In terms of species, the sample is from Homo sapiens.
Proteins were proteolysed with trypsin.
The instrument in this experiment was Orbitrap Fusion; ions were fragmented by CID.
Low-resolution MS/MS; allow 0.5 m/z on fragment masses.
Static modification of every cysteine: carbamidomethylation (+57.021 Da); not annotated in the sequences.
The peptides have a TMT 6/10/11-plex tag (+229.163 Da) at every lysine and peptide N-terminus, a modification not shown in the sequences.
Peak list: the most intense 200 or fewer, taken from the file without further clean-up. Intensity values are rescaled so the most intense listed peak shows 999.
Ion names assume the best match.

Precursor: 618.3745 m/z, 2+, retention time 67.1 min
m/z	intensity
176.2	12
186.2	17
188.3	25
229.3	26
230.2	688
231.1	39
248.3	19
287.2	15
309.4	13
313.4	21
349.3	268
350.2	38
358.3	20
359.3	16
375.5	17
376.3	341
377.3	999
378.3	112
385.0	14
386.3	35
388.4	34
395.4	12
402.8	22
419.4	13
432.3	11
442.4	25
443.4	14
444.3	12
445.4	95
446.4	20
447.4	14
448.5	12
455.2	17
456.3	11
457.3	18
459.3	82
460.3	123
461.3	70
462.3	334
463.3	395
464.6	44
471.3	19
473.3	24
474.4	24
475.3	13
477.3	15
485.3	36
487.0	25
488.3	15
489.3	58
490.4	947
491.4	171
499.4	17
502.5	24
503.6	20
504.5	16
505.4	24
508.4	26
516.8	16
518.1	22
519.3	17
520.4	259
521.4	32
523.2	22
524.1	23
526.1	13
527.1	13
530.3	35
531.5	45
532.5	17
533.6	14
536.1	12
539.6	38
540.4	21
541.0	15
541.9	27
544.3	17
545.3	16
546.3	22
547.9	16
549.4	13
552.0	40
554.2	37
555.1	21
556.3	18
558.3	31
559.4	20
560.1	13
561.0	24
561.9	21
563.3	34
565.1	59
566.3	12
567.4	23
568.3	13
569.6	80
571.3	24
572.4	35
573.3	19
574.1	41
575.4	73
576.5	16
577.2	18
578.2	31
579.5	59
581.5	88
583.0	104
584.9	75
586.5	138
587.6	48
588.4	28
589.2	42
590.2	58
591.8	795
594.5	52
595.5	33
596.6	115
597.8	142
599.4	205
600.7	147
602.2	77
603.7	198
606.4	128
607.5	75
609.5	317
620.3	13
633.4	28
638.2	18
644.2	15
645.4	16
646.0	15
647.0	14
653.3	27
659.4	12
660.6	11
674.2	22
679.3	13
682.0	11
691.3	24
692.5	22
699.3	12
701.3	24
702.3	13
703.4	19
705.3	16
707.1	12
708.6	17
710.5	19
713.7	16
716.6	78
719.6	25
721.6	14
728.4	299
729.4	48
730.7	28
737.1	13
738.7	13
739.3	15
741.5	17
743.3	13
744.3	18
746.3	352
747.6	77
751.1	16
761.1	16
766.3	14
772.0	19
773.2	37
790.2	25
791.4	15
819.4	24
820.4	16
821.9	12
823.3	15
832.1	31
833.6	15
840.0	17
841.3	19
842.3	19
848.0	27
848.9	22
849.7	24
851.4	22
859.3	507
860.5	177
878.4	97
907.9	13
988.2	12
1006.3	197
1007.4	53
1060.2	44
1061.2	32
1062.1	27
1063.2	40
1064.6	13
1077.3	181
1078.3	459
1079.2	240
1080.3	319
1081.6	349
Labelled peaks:
mz,ion
349.3,a1
358.3,y1-H2O
376.3,y1
377.3,b1
378.3,b1 isotope
445.4,y2-H2O
446.4,y2-H2O isotope
462.3,a2
463.3,y2
490.4,b2
491.4,b2 isotope
520.4,y3
521.4,y3 isotope
599.4,y4-H2O
609.5,parent-H2O++
728.4,y5-H2O
746.3,y5
860.5,b6
Best match: FLEPGSK
Match confidence: 0.85
Other candidates: another sequence or form 0.15
Theoretical neutral mass: 1234.7327 Da
Cleavages seen: 5 of 6
Source protein: Glutathione S-transferase A4 (GSTA4, O15217)
Measured neutral mass: 1234.734 Da